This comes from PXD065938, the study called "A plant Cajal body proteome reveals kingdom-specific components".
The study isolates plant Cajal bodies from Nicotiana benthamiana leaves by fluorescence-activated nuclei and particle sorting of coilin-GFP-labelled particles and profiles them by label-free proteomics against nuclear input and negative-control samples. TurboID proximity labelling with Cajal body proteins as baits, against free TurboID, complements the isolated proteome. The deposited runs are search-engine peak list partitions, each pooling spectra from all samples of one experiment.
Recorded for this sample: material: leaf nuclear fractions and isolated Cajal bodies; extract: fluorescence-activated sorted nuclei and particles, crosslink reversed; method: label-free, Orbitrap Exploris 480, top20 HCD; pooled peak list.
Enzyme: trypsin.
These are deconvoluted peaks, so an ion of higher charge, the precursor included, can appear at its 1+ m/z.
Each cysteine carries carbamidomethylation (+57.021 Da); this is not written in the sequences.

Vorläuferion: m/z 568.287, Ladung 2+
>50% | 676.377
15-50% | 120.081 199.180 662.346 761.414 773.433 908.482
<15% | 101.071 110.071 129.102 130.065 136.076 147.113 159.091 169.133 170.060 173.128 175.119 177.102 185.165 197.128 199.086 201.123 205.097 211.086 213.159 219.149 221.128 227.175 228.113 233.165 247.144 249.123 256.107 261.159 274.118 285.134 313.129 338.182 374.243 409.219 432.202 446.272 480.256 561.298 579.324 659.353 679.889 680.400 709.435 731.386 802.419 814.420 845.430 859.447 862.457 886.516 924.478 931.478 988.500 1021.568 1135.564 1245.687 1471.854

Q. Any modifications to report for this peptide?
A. Yes. What should be reported: dehydration on S3.

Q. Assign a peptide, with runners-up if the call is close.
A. GFS(-h2o)WPVAAYR, 0.90

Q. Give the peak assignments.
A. F immonium at 120.081, Y immonium at 136.076, W immonium at 159.091, y1 at 175.119, a2 at 177.102, b2 at 205.097, b3-H2O at 256.107, b3 at 274.118, y2 at 338.182, y3 at 409.219, y4 at 480.256, y5 at 579.324, y6-NH3 at 659.353, y6 at 676.377, y7-NH3 at 845.430, y7 at 862.457, y8 at 931.478, prec at 1135.564

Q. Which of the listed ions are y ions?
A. y1, y2, y3, y4, y5, y6, y7 and y8.

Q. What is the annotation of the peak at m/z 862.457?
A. At m/z 862.457: y7, corresponding to the last 7 residues (WPVAAYR), charge 1+.